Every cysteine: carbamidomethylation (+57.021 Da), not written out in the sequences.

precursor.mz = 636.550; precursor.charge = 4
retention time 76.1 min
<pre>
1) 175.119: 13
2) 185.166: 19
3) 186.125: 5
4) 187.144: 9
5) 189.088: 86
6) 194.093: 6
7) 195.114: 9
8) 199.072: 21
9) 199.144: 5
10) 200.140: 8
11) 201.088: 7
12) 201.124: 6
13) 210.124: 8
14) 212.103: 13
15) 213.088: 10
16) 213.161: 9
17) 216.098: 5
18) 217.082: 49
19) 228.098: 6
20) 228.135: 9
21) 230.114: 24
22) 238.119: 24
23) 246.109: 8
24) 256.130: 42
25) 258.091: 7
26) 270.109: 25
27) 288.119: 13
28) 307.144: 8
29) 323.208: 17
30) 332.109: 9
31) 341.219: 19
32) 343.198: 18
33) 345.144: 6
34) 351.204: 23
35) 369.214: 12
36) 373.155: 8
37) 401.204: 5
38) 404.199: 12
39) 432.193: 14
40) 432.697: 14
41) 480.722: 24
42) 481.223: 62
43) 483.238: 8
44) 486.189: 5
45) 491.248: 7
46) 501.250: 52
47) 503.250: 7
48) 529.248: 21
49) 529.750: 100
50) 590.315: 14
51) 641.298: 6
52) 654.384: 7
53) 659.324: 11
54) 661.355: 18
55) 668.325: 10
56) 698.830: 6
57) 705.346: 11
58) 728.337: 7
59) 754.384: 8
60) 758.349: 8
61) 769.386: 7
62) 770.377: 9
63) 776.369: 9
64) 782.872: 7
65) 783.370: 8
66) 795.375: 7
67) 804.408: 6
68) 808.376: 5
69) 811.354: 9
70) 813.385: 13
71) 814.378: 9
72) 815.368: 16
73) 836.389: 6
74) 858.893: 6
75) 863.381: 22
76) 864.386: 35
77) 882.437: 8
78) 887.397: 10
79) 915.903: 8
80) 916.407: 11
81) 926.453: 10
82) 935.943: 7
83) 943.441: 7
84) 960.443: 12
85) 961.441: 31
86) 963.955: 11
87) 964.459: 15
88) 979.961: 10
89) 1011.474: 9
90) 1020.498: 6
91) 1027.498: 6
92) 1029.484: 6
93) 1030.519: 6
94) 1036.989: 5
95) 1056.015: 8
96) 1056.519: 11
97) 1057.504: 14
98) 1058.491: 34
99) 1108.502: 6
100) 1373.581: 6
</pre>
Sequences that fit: unknown

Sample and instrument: Digestion of the proteins employed trypsin. Instrument: Q Exactive HF, HCD.